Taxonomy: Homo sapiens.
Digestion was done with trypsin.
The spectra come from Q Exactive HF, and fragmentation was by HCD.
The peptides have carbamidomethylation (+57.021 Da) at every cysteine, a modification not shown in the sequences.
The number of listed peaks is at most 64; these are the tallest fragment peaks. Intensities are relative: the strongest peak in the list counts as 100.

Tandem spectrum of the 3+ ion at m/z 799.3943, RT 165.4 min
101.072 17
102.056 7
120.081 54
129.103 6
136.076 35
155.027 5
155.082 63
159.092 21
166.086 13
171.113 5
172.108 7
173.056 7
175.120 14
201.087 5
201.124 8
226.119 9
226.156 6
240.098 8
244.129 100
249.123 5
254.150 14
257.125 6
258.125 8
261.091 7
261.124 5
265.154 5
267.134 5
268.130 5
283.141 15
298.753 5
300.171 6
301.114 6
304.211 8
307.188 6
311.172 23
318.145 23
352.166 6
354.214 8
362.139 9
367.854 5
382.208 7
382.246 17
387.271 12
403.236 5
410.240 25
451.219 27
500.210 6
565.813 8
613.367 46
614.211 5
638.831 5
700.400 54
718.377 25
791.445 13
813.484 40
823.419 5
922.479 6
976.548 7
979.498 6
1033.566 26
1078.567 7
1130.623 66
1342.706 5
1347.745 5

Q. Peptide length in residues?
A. A total of 22 residues.

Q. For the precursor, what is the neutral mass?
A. The calculation (m/z − 1.00728) × 3 returns 2395.161 Da.

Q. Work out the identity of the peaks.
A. 175.12 is y1 +R, 387.27 is y3 +VL, 613.37 is y5 +PE, 307.19 is y5^2, 700.40 is y6 +S, 813.48 is y7 +L, 976.55 is y8 +Y, 1033.57 is y9 +G, 1130.62 is y10 +P, 565.81 is y10^2, 173.06 is b2 +GD, 301.11 is b3 +Q, 500.21 is b5 +QA, 1342.71 is y13-NH3, 155.08 is internal PG, 201.12 is internal LS, 257.13 is internal QQ, 258.13 is internal AW, 318.15 is internal PGY, 352.17 is internal FGF, 101.07 is Imm-Q, 102.06 is Imm-E, 120.08 is Imm-F, 136.08 is Imm-Y, 159.09 is Imm-W

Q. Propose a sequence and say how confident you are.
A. GDQQAWFGFAGTPGYLSPEVLR (confidence 99%)